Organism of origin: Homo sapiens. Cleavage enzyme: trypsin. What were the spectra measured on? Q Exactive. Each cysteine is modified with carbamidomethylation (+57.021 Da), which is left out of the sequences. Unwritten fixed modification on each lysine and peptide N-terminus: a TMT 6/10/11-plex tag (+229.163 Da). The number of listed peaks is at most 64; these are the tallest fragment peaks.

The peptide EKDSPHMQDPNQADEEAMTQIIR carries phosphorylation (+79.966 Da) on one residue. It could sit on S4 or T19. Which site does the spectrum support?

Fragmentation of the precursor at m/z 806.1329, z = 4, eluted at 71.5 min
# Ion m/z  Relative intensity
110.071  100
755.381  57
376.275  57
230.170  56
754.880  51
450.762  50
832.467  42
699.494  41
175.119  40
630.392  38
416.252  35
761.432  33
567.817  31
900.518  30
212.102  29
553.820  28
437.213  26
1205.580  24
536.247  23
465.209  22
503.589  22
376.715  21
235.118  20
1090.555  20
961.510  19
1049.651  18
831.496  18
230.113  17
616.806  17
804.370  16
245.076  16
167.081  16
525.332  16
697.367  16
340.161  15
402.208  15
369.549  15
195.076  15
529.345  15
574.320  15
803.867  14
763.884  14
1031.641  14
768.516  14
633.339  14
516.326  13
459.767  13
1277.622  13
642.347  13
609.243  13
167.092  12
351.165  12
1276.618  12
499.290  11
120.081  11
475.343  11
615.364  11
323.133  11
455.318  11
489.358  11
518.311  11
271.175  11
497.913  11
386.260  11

The fragment evidence, y5 at 630.392, y6 at 761.432 and y7 at 832.467, agrees with S4 but not with T19. Answer: S4 (EKDS(ph)PHMQDPNQADEEAMTQIIR).

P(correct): 99%
Matched peaks: 175.119 y1, 529.345 y4, 630.392 y5, 761.432 y6, 832.467 y7, 961.510 y8, 1090.555 y9, 1205.580 y10, 1276.618 y11, 831.496 b3, 416.252 b3²⁺, 616.806 b6²⁺, 803.867 b9²⁺, 536.247 b9³⁺, 271.175 y2-NH3, 900.518 b4-H3PO4, 450.762 b4-H3PO4²⁺, 499.290 b5-H3PO4²⁺, 567.817 b6-H3PO4²⁺, 633.339 b7-H3PO4²⁺, 697.367 b8-H3PO4²⁺, 754.880 b9-H3PO4²⁺, 212.102 internal PN, 230.113 internal TQ, 235.118 internal PH, 245.076 internal DE, 340.161 internal PNQ, 609.243 internal PHMQD, 110.071 immonium H, 230.170 tag ion, 755.381 b9-H3PO4²⁺+i, 804.370 b9²⁺+i, 1277.622 y11+i